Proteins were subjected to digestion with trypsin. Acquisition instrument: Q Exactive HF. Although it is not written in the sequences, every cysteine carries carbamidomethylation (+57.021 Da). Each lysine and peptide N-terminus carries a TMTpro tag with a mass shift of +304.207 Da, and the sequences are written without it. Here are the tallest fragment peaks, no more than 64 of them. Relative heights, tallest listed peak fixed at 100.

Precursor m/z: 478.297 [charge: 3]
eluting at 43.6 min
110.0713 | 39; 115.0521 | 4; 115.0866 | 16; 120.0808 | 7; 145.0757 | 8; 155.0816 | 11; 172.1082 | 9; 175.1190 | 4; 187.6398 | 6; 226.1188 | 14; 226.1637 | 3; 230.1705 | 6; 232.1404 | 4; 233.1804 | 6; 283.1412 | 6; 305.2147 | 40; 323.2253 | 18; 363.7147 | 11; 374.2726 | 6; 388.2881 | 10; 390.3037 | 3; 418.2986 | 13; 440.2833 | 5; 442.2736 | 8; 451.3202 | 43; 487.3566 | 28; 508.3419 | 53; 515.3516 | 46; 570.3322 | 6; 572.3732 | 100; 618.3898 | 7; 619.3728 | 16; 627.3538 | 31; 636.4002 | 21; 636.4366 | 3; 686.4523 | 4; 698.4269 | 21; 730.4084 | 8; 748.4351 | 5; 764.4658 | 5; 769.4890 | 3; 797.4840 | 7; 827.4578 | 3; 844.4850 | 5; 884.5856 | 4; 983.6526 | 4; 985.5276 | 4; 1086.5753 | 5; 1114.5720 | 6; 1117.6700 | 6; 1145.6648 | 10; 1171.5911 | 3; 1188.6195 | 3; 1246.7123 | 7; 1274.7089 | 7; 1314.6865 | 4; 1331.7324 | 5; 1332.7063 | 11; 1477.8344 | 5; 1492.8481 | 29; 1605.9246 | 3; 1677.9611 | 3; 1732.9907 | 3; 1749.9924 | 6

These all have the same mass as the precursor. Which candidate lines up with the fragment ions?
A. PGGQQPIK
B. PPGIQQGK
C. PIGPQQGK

PIGPQQGK, option C. b and y ions matched in the spectrum: 2 for A, 6 for B and 8 for C.

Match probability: 0.99
Annotation:
155.08 → internal GP
226.12 → internal PQ
226.16 → y1^2
283.14 → internal GPQ
305.21 → cleaved tag
374.27 → a1
451.32 → y1
487.36 → a2
508.34 → y2
515.35 → b2
572.37 → b3
618.39 → y3-H2O
619.37 → y3-NH3
636.40 → y3
764.47 → y4
769.49 → a5
797.48 → b5
844.49 → y5-NH3